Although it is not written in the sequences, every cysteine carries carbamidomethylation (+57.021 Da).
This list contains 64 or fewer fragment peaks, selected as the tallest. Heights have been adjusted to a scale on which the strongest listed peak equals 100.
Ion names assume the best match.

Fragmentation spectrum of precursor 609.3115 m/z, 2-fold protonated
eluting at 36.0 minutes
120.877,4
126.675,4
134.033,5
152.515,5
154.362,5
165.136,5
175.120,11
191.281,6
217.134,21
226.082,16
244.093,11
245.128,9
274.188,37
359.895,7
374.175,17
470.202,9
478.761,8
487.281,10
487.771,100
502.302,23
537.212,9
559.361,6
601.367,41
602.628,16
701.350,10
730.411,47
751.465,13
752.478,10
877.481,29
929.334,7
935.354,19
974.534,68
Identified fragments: 487.771 y8^2, 974.534 y8, 730.411 y6, 601.367 y5, 274.188 y2, 877.481 y7, 502.302 y4, 217.134 internal PF-CO, 374.175 internal PFQ(+0.98), 226.082 b2-H2O, 244.093 b2, 175.120 y1, 701.350 internal PFQ(+0.98)VID, 470.202 b4-H2O, 245.128 internal PF, 478.761 y8-H2O^2
Potential peptides:
1. ENPFQ(+0.98)VIDVR [high, 99%]
Mods: deamidation on Q5
Formula: C54H84N14O18
Monoisotopic mass: 1216.6088 Da
Intensity explained: 78%
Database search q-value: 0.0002
Organism: Ferrimicrobium acidiphilum
Precursor neutral mass: 1216.608 Da

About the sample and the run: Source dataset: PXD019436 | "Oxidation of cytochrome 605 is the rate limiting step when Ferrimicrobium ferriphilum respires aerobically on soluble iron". Source species: Ferrimicrobium acidiphilum DSM 19497. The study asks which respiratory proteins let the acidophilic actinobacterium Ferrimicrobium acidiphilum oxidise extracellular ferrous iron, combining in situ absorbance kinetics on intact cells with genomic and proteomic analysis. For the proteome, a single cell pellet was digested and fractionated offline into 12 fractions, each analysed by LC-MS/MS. Sample conditions: strain: DSM 19497; material: cells. Cleaved with trypsin. Instrument used: Orbitrap Fusion. Fragmentation used: HCD.